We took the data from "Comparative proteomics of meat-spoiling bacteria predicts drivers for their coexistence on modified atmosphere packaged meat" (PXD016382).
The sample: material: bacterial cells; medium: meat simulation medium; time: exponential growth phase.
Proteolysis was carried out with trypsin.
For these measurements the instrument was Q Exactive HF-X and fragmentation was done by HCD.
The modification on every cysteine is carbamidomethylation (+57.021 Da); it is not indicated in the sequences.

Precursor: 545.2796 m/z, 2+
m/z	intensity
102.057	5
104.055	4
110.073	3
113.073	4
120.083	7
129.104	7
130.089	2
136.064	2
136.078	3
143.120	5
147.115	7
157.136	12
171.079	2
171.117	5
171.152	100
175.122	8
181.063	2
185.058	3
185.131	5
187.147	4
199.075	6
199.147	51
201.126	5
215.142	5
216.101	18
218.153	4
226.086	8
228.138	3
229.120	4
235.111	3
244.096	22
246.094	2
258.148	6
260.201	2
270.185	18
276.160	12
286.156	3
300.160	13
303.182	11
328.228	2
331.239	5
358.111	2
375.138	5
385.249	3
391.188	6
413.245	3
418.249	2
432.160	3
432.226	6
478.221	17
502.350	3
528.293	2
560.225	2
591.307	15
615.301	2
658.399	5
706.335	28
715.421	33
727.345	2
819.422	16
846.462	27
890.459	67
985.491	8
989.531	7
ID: NEMGILEQR
Probability: 99%
Formula: C44H76N14O16S
Calculated mass: 1088.5284 Da
Precursor error: +14.9 ppm
Matched intensity: 25%
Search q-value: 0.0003
Protein: Heat-inducible transcription repressor HrcA (hrcA, A0A1D2JWR9)
Organism: Brochothrix thermosphacta
Neutral mass: 1088.545 Da
Stretches of unproven order: N1-E2
What each peak is:
102.057 immonium E
104.055 immonium M
175.122 y1
216.101 a2
226.086 b2-H2O
244.096 b2
286.156 y2-NH3
303.182 y2
358.111 b3-NH3
375.138 b3
413.245 GILE internal
432.160 b4
432.226 y3
658.399 y5
715.421 y6
846.462 y7
Probable second peptide in the scan: VVAIDISDEK, charge 2, m/z 544.80; its peaks: y1 147.115, b2 199.147, b3 270.185, y2 276.160, y3 391.188, y4 478.221, y5 591.307, y6 706.335, y7 819.422, y8 890.459, y9 989.531